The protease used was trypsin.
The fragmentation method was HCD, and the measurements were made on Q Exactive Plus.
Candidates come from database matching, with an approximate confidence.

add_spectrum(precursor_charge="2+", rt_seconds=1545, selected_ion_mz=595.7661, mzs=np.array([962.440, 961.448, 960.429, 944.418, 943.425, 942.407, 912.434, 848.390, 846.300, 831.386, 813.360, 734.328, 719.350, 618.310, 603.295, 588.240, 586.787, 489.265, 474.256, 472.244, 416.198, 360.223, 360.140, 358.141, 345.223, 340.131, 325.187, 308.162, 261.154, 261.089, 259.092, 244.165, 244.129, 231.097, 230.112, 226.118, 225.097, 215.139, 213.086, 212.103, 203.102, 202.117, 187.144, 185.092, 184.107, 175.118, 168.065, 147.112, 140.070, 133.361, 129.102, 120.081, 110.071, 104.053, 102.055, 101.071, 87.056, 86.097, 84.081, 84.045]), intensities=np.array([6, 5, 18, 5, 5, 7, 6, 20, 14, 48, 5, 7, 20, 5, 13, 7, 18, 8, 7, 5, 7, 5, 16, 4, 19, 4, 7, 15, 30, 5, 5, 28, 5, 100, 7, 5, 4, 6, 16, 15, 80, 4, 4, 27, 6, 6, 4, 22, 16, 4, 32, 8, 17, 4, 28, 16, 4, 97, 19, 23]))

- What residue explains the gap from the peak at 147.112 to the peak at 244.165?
  Peak-to-peak difference 97.053; matches proline (P), residue mass 97.053.

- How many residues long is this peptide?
  A total of 10 residues.

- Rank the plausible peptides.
  TEEPMETEPK
Confidence: 99%

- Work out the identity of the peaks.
  147.112 = y1, 244.165 = y2, 474.256 = y4, 603.295 = y5, 734.328 = y6, 831.386 = y7, 416.198 = y7^2, 960.429 = y8, 231.097 = b2, 360.140 = b3, 588.240 = b5, 129.102 = y1-18, 942.407 = y8-18, 213.086 = b2-18, 203.102 = a2, 259.092 = int. EE, 261.089 = int. ME, 340.131 = int. EPM-18, 358.141 = int. EPM, 84.045 = imm. E-18, 84.081 = imm. K-17, 102.055 = imm. E, 104.053 = imm. M

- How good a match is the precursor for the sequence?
  Theory gives m/z 595.7659; the error is then +0.3 ppm.

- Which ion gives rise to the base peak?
  m/z 231.097 is identified as b2, representing the first 2 residues (TE), charge 1+.

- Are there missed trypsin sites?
  There are none.

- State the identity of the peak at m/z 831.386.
  The peak at m/z 831.386 belongs to y7, i.e. the last 7 residues (PMETEPK), charge 1+.